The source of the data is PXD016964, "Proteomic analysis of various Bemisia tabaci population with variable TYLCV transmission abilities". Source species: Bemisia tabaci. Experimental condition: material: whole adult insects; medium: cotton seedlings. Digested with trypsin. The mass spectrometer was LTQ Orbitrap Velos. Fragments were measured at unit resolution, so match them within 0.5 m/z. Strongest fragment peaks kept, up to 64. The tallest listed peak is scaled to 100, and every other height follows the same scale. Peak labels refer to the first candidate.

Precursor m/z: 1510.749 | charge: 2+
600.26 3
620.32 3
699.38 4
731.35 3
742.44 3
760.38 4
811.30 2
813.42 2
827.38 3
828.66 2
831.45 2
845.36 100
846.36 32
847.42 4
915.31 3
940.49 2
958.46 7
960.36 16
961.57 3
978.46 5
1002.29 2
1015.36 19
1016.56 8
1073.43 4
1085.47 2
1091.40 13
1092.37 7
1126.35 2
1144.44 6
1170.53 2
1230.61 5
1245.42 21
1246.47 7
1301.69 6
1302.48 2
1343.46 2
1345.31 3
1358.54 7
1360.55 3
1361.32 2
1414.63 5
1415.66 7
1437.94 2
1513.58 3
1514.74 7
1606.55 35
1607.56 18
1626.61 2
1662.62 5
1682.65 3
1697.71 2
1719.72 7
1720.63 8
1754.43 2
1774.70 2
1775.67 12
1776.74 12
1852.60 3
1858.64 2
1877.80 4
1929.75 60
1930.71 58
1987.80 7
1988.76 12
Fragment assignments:
- y5, 620.32
- y7, 845.36
- y8, 958.46
- y9, 1015.36
- y10, 1144.44
- y11, 1245.42
- y12, 1358.54
- y14, 1606.55
- y15, 1719.72
- y17, 1929.75
- b7, 760.38
- b8, 831.45
- b9, 960.36
- b10, 1091.40
- b12, 1301.69
- b13, 1414.63
- b14, 1513.58
- b15, 1662.62
- b16, 1775.67
- y6-NH3, 731.35
- y7-H2O, 827.38
- y8-H2O, 940.49
- y10-H2O, 1126.35
- b7-H2O, 742.44
- b8-H2O, 813.42
- b10-H2O, 1073.43
- b11-H2O, 1170.53
- b18-H2O, 1987.80
- b18-NH3, 1988.76
- y7 isotope, 846.36
- y9 isotope, 1016.56
- b10 isotope, 1092.37
- y11 isotope, 1246.47
- y14 isotope, 1607.56
- y15 isotope, 1720.63
- b16 isotope, 1776.74
- y17 isotope, 1930.71
ID: AIFEALDAEMPLIVC[Methylthio]ITEGIPQQDMVK
P(correct): 0.99
Elemental formula: C133H218N30O41S4
Theoretical neutral mass: 3019.4779 Da
Share of listed intensity explained: 86%
Cleavages seen: 14 of 26
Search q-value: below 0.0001
Neutral mass: 3019.483 Da
Residues whose order the peaks leave open: A1-D7, P11-L12, P21-Q22, Q23-K27